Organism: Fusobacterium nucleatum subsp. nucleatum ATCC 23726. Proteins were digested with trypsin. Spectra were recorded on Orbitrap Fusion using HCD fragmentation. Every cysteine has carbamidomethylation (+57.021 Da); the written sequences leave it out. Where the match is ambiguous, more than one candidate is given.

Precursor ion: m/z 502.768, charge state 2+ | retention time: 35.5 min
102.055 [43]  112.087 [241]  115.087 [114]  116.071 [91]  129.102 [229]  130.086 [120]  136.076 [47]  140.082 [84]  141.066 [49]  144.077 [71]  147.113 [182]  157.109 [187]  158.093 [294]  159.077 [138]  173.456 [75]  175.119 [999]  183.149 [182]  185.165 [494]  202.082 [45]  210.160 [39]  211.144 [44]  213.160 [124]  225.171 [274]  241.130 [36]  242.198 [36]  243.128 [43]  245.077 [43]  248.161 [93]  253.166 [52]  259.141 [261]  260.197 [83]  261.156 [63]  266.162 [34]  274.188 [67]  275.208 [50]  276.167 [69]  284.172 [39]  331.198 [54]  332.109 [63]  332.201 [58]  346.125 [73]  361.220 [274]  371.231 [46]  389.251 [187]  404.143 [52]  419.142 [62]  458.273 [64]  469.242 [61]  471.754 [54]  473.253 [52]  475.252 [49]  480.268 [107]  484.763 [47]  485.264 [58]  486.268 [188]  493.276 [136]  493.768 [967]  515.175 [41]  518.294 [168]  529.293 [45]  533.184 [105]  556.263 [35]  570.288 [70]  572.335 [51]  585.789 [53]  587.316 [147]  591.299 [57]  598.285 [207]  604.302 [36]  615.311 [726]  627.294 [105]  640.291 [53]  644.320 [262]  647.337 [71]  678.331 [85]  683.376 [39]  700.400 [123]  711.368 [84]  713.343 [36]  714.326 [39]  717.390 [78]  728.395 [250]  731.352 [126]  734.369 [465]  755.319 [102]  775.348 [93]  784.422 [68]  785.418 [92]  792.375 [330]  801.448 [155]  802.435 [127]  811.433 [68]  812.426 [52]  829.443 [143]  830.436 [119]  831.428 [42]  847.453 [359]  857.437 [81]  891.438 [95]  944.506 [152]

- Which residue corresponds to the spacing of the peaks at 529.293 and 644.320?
  Subtraction gives 115.027, which matches the residue mass of aspartate (D) (115.027).

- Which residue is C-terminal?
  Residue: arginine (R).

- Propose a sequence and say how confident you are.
  1. RMLQDSVR [0.99]

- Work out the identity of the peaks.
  [(112.09, "immonium R-17"), (157.11, "y1-18"), (158.09, "y1-17"), (175.12, "y1"), (274.19, "y2"), (361.22, "y3"), (493.77, "parent-18^2"), (529.29, "b4"), (604.30, "y5"), (627.29, "b5-17"), (644.32, "b5"), (713.34, "b6-18"), (714.33, "b6-17"), (717.39, "y6"), (731.35, "b6")]
Likely also present: RISEEITR (2+, m/z 502.28): y2 276.17, y3 389.25, b4 486.27, y4 518.29, b5 615.31, y5 647.34, b6 728.40, y6 734.37, b7 829.44, y7 847.45